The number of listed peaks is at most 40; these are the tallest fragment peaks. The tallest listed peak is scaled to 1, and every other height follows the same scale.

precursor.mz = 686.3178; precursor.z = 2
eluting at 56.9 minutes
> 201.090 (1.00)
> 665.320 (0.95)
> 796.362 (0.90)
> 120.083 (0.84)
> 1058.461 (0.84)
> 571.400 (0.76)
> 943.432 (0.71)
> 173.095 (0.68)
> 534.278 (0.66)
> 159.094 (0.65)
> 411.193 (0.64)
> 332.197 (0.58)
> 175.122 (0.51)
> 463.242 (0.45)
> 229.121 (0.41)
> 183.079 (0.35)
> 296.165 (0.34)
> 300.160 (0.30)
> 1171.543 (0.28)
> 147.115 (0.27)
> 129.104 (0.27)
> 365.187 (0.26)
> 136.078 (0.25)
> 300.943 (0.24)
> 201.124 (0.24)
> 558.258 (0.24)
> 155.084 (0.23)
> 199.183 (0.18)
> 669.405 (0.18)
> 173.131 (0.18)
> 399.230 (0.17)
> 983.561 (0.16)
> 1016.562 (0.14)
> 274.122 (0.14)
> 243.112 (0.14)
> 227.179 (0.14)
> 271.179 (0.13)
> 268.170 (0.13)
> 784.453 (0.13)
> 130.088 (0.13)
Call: EALDFMMAMGQK (near certain, 99%)
Cleavages seen: 9 of 11
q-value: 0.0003
Neutral mass: 1370.621 Da
Annotated peaks: b2 201.09, y6 665.32, y7 796.36, F immonium 120.08, y9 1058.46, y8 943.43, a2 173.10, y5 534.28, b4-H2O 411.19, y3 332.20, y4 463.24, internal-LD 229.12, b2-H2O 183.08, b3-H2O 296.17, internal-ALD 300.16, y10 1171.54, y1 147.12, y1-H2O 129.10, internal-LD-CO 201.12, b5-H2O 558.26, y1-NH3 130.09

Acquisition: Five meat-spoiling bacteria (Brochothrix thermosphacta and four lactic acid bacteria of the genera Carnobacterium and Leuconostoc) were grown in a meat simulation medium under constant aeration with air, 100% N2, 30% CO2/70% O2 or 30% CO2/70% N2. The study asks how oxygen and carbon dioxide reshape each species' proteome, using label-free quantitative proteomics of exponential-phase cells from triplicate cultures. The sample: material: bacterial cells; medium: meat simulation medium; time: exponential growth phase. Digestion of the proteins employed trypsin. These are HCD spectra acquired on Q Exactive HF-X.